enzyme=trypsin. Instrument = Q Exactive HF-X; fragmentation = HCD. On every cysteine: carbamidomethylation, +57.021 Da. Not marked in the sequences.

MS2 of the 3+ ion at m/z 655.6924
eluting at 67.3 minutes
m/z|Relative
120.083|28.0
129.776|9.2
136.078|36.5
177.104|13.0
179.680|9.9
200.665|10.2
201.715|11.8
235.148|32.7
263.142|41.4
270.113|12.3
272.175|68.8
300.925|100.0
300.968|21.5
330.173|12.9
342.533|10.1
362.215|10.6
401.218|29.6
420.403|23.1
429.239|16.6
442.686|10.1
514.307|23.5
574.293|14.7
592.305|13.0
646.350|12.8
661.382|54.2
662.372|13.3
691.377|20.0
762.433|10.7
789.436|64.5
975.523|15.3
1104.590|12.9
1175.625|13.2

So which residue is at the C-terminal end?
Arginine, i.e. R.

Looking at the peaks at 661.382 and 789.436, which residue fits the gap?
Difference 128.054, in line with glutamine (Q) (residue mass 128.059).

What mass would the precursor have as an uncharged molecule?
Neutral mass = 3 × (m/z − 1.00728) = 1964.055 Da.

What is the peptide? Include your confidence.
VYVTEVVAESVQFLEPR (secure, 99%)

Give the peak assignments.
y2 272.175, y3 401.218, y4 514.307, y5 661.382, y6 789.436, y8 975.523, y9 1104.590, y10 1175.625, b2 263.142, b3 362.215, b5 592.305, b6 691.377, b5-18 574.293, a2 235.148, int VTE 330.173, int VTEV 429.239, immonium F 120.083, immonium Y 136.078

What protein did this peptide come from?
Single-stranded DNA-binding protein (ssbA, A0A1D2M051, Brochothrix thermosphacta), residues 90 to 106.

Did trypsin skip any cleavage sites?
Missed cleavages: none.

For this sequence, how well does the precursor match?
Using the theoretical m/z of 655.6824, one obtains an error of +15.2 ppm.

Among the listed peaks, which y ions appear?
y2, y3, y4, y5, y6, y8, y9 and y10.